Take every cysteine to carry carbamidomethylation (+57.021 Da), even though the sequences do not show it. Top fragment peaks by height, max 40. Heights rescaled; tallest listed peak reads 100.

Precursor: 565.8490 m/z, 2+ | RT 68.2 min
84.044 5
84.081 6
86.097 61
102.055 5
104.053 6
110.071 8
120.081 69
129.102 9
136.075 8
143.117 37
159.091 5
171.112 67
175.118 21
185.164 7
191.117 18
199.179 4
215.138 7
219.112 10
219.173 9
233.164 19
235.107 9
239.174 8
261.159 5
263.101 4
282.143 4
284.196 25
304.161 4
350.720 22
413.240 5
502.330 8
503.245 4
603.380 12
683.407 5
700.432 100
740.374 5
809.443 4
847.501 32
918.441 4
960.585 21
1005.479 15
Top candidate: AVLFPTTLIR
Confidence: 99%
Competing matches: nothing close
Mods: none | Theoretical neutral mass: 1129.6859 Da | Share of listed intensity explained: 76% | Protein match: Protein LEG1 homolog (LEG1, Q6P5S2) | Residues: 249-258 | Neutral mass: 1129.683 Da
Matched peaks: y6+ = 700.432 | imm F = 120.081 | b2+ = 171.112 | imm L/I = 86.097 | a2+ = 143.117 | y7+ = 847.501 | b3+ = 284.196 | y6++ = 350.720 | y8+ = 960.585 | y1+ = 175.118 | LF-CO internal = 233.164 | y5+ = 603.380 | y4+ = 502.330 | TL internal = 215.138 | LF internal = 261.159 | PTTL internal = 413.240 | y6-NH3+ = 683.407

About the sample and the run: Organism(s): Homo sapiens. The sample: material: saliva. Digestion: trypsin. Instrument and fragmentation method: Q Exactive, HCD.